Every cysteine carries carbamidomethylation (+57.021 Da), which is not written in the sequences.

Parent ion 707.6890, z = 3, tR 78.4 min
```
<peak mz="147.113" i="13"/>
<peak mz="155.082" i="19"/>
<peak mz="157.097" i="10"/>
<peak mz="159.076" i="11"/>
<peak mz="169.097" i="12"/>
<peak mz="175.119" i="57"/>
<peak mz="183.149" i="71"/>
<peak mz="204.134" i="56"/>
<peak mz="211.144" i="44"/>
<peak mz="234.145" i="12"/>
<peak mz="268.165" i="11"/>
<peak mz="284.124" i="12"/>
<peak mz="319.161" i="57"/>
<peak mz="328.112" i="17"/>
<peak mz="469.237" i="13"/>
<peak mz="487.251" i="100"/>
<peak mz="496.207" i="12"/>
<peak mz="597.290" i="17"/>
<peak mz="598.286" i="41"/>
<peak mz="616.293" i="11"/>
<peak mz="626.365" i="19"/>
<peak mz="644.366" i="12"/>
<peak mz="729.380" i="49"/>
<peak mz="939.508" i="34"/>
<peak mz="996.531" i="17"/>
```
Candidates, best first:
1) VGLPDDPATQMGPIIEPADGK: 99%
Mods: none | Theoretical neutral mass: 2120.0460 Da | Precursor mass error: -0.4 ppm | Explained intensity: 85% | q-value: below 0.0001 | Neutral mass: 2120.045 Da | Order not fixed by the main ion series: V1-G2, L3-D6, P7-M11, P13-I14, P17-A18
Fragment ions: y1 147.11, y2 204.13, y3 319.16, y5 487.25, y6 616.29, y7 729.38, y9 939.51, y10 996.53, b2 157.10, b6 597.29, y5-H2O 469.24, y6-H2O 598.29, int. GP 155.08, int. PA 169.10, int. LP-CO 183.15, int. LP 211.14, int. GLP 268.17, int. DPA 284.12, int. PDD 328.11, int. PDDPA 496.21

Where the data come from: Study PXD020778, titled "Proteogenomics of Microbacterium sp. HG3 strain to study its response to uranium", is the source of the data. Origin (species): Microbacterium sp. Recorded for this sample: strain: HG3. Peptides were produced with trypsin as the protease. The mass spectrometer used for acquisition was Q Exactive HF.